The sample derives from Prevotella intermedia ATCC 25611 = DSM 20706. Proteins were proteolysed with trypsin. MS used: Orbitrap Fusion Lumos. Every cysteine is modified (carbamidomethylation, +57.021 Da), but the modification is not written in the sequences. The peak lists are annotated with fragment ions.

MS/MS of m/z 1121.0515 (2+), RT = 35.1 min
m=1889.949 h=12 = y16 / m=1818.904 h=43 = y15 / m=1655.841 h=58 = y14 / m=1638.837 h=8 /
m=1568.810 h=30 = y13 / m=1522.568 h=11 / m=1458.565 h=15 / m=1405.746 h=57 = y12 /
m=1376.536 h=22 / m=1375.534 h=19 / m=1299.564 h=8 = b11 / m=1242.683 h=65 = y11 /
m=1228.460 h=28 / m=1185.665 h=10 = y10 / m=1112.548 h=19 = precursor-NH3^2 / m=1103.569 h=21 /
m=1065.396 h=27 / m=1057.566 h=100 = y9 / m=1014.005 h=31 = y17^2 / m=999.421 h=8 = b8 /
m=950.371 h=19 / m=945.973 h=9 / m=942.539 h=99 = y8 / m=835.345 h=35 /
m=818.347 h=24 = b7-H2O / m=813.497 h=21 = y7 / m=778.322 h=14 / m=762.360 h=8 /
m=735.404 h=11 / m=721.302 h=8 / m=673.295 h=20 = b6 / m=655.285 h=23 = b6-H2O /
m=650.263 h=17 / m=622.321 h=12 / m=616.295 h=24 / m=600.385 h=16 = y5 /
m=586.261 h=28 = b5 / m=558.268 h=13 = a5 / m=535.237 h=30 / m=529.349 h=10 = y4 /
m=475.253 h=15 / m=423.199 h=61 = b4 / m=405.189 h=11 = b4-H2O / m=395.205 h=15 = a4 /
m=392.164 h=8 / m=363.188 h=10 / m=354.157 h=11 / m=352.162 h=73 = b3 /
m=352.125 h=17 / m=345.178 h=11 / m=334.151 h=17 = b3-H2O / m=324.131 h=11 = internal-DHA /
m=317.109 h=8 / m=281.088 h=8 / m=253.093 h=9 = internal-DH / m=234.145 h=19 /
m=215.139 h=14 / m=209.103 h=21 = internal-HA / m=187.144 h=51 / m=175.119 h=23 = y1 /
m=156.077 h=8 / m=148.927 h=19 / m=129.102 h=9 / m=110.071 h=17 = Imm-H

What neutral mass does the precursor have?
The expression (m/z − 1.00728) × 2 evaluates to 2240.088 Da.

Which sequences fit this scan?
VDHAYSYYGKN(deam)ENVAQLLR (99%)

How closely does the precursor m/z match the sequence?
Theory gives m/z 1121.0504; the error is then +1.0 ppm.

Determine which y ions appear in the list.
y1, y4, y5, y7, y8, y9, y10, y11, y12, y13, y14, y15, y16 and y17.

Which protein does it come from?
Peptidase M6 (CUB97_03000, A0A2M8M7Z6), residues 218 to 236 (not unique: other genes encoding it, 13).

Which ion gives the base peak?
The peak at m/z 1057.566 is y9: the last 9 residues (NENVAQLLR), charge 1+.